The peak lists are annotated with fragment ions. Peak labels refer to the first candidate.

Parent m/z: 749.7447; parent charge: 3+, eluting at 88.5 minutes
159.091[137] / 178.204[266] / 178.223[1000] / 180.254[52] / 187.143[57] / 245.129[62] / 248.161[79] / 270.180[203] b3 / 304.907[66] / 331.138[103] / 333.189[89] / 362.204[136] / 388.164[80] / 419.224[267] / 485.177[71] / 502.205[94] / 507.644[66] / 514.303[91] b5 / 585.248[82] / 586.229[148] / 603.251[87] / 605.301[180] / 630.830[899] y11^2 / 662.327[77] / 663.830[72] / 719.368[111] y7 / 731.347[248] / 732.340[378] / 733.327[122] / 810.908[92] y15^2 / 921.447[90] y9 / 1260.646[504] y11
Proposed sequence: GVLLMLFGGVPK(gg)TTGEGTSLR
Confidence in the match: good
Alternatives: -
Modifications: a diglycine remnant of ubiquitin on K12
Calculated monoisotopic mass: 2246.2093 Da
Bonds covered: 6 of 20
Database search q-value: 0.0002
Source protein: DNA replication licensing factor MCM6 (MCM6, Q14566)
Taxon: Homo sapiens
Measured neutral mass: 2246.212 Da

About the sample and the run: Taxon: Homo sapiens. The study maps ubiquitylation sites in the ubiquitin ligase mysterin by ubiquitin remnant (K-ε-GG) profiling. HEK293T cells transiently expressed FLAG-tagged wild-type mysterin or its RING finger, RZ finger, ATPase, or combined mutants, or an empty mock control, each in duplicate. Conditions of this sample: strain: HEK293T; material: cells; genotype: mysterin RZ finger mutant (H4509A) overexpression; extract: K-ε-GG ubiquitin remnant peptide enrichment. The digestion used trypsin. Fragmentation: HCD; instrument: Orbitrap Fusion Lumos.